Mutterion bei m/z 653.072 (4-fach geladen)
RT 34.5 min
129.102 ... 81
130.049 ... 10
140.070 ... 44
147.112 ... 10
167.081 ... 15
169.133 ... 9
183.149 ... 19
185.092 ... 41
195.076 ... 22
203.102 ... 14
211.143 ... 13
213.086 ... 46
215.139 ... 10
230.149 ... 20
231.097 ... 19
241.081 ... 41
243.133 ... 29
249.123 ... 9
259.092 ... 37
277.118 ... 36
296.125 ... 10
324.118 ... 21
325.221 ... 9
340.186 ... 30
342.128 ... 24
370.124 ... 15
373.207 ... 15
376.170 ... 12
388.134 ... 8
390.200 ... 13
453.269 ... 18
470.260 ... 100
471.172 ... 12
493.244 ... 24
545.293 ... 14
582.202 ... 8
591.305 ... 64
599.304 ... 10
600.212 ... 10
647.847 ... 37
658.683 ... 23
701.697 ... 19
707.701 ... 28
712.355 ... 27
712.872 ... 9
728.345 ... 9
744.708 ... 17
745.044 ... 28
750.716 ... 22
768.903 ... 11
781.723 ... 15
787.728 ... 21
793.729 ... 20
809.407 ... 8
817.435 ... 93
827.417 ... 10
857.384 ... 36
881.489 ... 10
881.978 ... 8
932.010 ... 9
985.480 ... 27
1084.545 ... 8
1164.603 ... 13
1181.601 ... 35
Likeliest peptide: ETEEEETKPIELPVKEEEPPEK
ID confidence: near certain
Backbone bonds with an ion: 18 of 21
From protein: SAP domain-containing ribonucleoprotein (SARNP, P82979)
Residues: 59-80
Organism: Homo sapiens
Fragment annotation: {"y1-H2O": 129.102, "y1": 147.112, "PI-CO internal": 183.149, "a2": 203.102, "PI internal": 211.143, "b2-H2O": 213.086, "IE-CO internal": 215.139, "TK internal": 230.149, "b2": 231.097, "EE-H2O internal": 241.081, "IE internal": 243.133, "EE internal": 259.092, "PVK internal": 325.221, "PIE internal": 340.186, "b3-H2O": 342.128, "EEE-H2O internal": 370.124, "y3": 373.207, "EEE internal": 388.134, "PIEL internal": 453.269, "y4": 470.260, "b4-H2O": 471.172, "y8++": 493.244, "y14+++": 545.293, "y10++": 591.305, "y5": 599.304, "b5-H2O": 600.212, "y11++": 647.847, "y18+++": 707.701, "PVKEEE internal": 712.355, "y6": 728.345, "y19+++": 750.716, "y13++": 768.903, "y20+++": 793.729, "y14++": 817.435, "y21+++": 827.417, "y7": 857.384, "y15++": 881.489, "y16++": 932.010, "y8": 985.480, "y9": 1084.545, "y10": 1181.601}

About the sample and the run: organism=Homo sapiens. Note that fragmentation was by HCD.